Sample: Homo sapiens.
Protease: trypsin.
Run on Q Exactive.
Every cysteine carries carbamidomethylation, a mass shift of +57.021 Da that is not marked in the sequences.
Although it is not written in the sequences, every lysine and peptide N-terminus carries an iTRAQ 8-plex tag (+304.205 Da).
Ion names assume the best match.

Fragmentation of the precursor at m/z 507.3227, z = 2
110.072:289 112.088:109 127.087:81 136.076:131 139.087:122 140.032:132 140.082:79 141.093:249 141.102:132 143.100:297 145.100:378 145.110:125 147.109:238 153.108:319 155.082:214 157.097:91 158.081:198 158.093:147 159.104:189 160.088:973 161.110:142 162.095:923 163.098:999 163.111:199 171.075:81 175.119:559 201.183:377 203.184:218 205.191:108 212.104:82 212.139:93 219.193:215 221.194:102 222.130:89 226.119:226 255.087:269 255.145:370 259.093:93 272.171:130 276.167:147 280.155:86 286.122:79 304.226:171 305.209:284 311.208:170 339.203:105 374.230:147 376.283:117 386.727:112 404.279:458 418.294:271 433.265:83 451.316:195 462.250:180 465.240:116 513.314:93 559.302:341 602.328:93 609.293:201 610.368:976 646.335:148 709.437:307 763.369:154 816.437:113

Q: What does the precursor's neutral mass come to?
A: Evaluating 2 × (m/z − 1.00728) gives 1012.631 Da.

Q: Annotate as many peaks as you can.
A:
  175.119 y1 +R
  272.171 y2 +P
  513.314 y5 +AGL
  610.368 y6 +P
  404.279 b1 +V
  158.093 y1-NH3
  255.145 y2-NH3
  376.283 a1
  112.088 immonium R-NH3

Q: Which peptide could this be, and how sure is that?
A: VPAGLPR
Conf.: 0.85
Alternative assignments: something unlisted 0.15
Likely also present: CSGPGLSPGMVR (3+), giving y4 462.250, y5 559.302, b3 609.293, y6 646.335, b5 763.369, y8 816.437